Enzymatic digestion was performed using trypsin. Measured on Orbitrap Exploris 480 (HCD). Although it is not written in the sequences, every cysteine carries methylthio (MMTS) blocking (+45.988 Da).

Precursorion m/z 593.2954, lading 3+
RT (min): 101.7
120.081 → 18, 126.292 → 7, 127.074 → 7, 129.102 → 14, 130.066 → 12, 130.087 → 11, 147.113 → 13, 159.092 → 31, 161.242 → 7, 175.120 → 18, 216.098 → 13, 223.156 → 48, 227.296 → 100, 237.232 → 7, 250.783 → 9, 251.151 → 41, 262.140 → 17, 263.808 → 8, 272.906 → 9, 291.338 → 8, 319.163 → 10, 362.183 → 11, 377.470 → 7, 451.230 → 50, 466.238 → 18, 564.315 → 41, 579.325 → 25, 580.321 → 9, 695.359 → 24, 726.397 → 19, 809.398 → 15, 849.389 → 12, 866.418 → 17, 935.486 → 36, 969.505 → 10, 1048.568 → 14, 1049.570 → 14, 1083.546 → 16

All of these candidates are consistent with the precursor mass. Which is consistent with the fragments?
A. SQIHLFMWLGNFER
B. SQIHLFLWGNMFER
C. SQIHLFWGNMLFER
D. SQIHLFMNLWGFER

Pick C, SQIHLFWGNMLFER.

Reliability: very likely
Fragment annotation:
451.230	y3
223.156	int IH-28
564.315	y4
251.151	int IH
159.092	imm. W
579.325	b5
695.359	y5
726.397	b6
175.120	y1
466.238	b4
120.081	imm. F
866.418	y7
1083.546	b9
809.398	y6
216.098	b2
849.389	y7-17
969.505	b8